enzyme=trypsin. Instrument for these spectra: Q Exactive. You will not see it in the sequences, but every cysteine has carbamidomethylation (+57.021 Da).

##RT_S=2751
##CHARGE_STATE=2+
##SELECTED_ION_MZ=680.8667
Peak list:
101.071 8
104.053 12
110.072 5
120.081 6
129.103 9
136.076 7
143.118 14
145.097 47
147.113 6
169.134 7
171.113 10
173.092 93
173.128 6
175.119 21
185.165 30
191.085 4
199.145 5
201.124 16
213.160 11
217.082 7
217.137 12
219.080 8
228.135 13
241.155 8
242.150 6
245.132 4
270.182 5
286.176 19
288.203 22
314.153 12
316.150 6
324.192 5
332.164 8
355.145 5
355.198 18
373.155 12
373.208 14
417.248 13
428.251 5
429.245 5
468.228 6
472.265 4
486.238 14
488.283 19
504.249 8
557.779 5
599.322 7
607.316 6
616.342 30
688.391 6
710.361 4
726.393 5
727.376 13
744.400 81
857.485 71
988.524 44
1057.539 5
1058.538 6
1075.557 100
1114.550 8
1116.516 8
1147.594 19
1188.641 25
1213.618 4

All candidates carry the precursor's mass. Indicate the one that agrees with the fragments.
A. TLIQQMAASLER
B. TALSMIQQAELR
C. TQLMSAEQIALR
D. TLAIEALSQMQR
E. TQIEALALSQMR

B; TALSMIQQAELR. Matched b and y ion counts: 4 for A, 15 for B, 2 for C, 5 for D and 2 for E.

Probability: 0.99
Explained peaks:
1075.557	y9
173.092	b2
744.400	y6
857.485	y7
145.097	a2
988.524	y8
616.342	y5
1188.641	y10
288.203	y2
175.119	y1
286.176	b3
488.283	y4
355.198	b4-H2O
201.124	int(LS)
486.238	b5-H2O
373.208	b4
727.376	b7-H2O
417.248	y3
104.053	immonium M
217.137	int(MI-CO)
314.153	int(LSM-H2O)
101.071	immonium Q
504.249	b5
219.080	int(SM)
332.164	int(LSM)
599.322	b6-H2O
242.150	int(IQ)
1058.538	y9-NH3
173.128	int(LS-CO)
1057.539	y9-H2O
429.245	y7²⁺
726.393	y6-H2O
191.085	int(SM-CO)
245.132	int(MI)